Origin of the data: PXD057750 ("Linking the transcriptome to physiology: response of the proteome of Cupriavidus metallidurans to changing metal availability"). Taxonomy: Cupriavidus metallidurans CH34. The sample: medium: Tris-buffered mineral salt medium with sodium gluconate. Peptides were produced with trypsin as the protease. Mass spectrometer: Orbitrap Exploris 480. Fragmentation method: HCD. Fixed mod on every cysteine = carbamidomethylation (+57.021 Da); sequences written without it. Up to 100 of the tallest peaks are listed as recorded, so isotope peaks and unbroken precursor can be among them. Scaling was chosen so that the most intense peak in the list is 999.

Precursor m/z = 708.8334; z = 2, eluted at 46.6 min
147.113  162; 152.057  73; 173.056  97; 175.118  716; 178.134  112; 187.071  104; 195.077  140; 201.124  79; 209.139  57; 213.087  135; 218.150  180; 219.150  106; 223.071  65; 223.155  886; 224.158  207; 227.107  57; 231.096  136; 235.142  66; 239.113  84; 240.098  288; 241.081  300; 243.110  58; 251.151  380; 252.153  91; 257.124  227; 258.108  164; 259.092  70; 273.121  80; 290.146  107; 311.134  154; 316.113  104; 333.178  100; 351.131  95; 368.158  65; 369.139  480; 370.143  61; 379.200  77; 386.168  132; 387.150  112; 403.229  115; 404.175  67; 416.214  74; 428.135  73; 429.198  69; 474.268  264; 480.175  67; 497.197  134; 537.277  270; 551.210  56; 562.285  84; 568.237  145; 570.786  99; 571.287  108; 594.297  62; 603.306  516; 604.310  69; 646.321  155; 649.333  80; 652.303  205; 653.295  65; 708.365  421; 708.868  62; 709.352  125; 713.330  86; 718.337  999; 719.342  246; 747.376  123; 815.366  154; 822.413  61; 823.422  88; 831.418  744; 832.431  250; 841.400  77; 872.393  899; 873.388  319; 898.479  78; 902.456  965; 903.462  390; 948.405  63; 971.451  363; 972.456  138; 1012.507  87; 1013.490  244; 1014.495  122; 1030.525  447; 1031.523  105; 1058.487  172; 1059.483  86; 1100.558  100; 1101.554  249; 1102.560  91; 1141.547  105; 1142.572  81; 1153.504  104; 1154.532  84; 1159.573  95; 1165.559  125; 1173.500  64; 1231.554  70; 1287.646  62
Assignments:
- 175.12: y1
- 231.10: a2
- 240.10: internal-EQ-H2O
- 241.08: b2-H2O
- 257.12: internal-QQ
- 258.11: internal-EQ
- 259.09: b2
- 273.12: y2-NH3
- 290.15: y2
- 316.11: internal-DEA
- 368.16: internal-EQQ-H2O
- 369.14: b3-H2O
- 370.14: b3-H2O 13C
- 386.17: internal-EQQ
- 387.15: b3
- 403.23: y3
- 416.21: y7++
- 429.20: internal-AIDE
- 474.27: y4
- 497.20: b4-H2O
- 568.24: b5-H2O
- 570.79: y10-H2O++
- 571.29: y10-H2O++ 13C
- 603.31: y5
- 604.31: y5 13C
- 718.34: y6
- 719.34: y6 13C
- 831.42: y7
- 902.46: y8
- 903.46: y8 13C
- 1012.51: y9-H2O
- 1013.49: y9-NH3
- 1014.50: y9-NH3 13C
- 1030.53: y9
- 1031.52: y9 13C
- 1141.55: y10-NH3
Candidate: EEQQAIDEAIDR
Reliability: almost certain
Close rivals: none close
Formula: C57H93N17O25
Precursor mass error: -0.4 ppm
Matched intensity: 49%
Cleavages seen: 10 of 11
Source protein: Peptidyl-tRNA hydrolase (pth, Q1LRQ3)
Protein positions: 163-174
Precursor neutral mass: 1415.652 Da